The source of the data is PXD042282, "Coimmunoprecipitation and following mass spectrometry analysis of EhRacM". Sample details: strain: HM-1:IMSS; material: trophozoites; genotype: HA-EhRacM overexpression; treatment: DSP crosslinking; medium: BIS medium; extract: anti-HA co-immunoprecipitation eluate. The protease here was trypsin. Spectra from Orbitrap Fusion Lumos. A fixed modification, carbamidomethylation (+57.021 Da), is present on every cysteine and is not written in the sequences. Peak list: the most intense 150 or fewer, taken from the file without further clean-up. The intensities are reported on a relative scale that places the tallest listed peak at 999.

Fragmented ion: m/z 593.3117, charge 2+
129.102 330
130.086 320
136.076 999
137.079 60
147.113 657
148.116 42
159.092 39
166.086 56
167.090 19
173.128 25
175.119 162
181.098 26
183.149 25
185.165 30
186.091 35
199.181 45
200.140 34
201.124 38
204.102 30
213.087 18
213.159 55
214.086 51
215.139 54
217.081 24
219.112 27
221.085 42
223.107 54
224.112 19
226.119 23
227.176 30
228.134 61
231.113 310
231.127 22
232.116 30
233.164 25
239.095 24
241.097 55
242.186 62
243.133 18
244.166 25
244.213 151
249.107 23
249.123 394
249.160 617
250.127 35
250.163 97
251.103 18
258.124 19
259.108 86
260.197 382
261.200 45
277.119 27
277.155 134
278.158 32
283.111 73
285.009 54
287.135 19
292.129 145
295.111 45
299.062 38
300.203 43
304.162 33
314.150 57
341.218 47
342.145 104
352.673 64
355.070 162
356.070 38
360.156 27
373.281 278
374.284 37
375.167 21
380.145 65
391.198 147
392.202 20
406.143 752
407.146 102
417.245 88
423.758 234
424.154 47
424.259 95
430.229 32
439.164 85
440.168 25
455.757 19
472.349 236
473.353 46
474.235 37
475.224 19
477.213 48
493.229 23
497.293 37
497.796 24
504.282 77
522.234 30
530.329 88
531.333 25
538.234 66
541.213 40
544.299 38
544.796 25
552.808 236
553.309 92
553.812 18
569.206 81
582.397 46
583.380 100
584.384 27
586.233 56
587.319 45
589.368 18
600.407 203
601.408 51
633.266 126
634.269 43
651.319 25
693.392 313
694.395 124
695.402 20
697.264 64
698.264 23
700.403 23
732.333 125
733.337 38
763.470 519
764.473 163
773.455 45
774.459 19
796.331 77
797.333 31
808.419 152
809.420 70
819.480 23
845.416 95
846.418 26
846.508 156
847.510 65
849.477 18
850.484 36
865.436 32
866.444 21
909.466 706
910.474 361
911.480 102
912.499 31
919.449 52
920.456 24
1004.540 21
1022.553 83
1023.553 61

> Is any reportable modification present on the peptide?
Modifications to report: none.

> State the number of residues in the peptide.
9 residues.

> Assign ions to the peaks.
175.119 [y1]; 304.162 [y2]; 417.245 [y3]; 530.329 [y4]; 693.392 [y5]; 808.419 [y6]; 909.466 [y7]; 1022.553 [y8]; 277.155 [b2]; 493.229 [b4]; 287.135 [y2-NH3]; 1004.540 [y8-H2O]; 475.224 [b4-H2O]; 249.160 [a2]; 380.145 [internal TDY]; 136.076 [Y immonium]; 137.079 [Y immonium 13C]; 250.163 [a2 13C]; 278.158 [b2 13C]; 531.333 [y4 13C]; 694.395 [y5 13C]; 695.402 [y5 13C2]; 809.420 [y6 13C]; 910.474 [y7 13C]; 911.480 [y7 13C2]; 1023.553 [y8 13C]

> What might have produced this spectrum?
YLTDYLIER
Estimated probability: 99%
Probably co-isolated: EFM[Oxidation]YQVLLK (2+), giving 147.113 [y1]; 260.197 [y2]; 277.119 [b2]; 373.281 [y3]; 424.154 [b3]; 472.349 [y4]; 600.407 [y5]; 763.470 [y6]